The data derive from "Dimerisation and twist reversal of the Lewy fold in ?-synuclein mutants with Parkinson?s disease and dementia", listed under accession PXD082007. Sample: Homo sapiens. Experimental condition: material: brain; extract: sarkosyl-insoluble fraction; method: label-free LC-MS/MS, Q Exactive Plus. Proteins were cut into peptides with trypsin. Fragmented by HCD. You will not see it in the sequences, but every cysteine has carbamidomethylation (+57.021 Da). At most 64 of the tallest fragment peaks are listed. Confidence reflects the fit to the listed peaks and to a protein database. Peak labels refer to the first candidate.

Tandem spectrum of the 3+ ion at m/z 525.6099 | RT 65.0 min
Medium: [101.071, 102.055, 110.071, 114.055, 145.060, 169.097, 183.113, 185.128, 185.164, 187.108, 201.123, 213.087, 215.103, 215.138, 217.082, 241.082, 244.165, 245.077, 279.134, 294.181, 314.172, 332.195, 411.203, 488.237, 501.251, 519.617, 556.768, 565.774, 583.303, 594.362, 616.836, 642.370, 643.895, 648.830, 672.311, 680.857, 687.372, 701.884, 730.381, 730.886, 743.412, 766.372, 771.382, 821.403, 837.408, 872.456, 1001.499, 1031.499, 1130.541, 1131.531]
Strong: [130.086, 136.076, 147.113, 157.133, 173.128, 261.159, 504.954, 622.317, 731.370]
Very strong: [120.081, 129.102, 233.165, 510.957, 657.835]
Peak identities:
- imm. E, 102.055
- imm. H, 110.071
- imm. F, 120.081
- y1-H2O, 129.102
- y1-NH3, 130.086
- y1, 147.113
- internal-AI-CO, 157.133
- internal-AI, 185.128
- a2, 233.165
- b2, 261.159
- internal-AIE, 314.172
- b3, 332.195
- y8++, 501.251
- y9-H2O++, 556.768
- y9++, 565.774
- y10++, 622.317
- y5, 642.370
- y11-H2O++, 648.830
- y11++, 657.835
- y12++, 731.370
- y6, 743.412
- y7, 872.456
- y8, 1001.499
- y9, 1130.541
First choice: LFAIEEETTTRHK (99%)
Mods: none
Chemical formula: C69H111N19O23
Explained intensity: 56%
Bond coverage: 9 of 12
Source protein: Serine/threonine-protein kinase TBK1 (TBK1, Q9UHD2)
Precursor neutral mass: 1573.808 Da